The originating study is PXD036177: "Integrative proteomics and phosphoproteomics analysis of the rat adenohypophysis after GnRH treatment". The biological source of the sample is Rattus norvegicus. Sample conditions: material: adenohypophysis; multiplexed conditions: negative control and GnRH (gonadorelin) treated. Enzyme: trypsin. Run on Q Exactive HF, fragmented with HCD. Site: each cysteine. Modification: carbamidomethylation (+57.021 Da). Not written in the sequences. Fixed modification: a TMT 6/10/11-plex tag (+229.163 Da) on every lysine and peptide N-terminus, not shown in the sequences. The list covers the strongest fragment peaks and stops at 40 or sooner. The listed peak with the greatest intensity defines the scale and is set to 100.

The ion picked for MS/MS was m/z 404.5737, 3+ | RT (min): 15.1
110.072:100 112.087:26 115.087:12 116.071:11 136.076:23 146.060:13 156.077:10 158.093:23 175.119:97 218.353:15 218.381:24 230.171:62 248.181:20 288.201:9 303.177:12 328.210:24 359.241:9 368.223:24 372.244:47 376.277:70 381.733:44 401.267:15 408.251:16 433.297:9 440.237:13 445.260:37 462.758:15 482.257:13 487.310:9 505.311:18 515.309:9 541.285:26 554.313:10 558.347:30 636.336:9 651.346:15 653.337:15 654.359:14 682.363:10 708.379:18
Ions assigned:
175.12 → y_1+ +R
303.18 → y_2+ +Q
440.24 → y_3+ +H
541.29 → y_4+ +T
445.26 → b_2+ +SQ
558.35 → b_3+ +L
158.09 → y_1-NH3+
110.07 → immonium H
112.09 → immonium R-NH3
230.17 → whole tag
Call: SQLLTHQR (prob. 50%); or SQLITHQR (prob. 50%)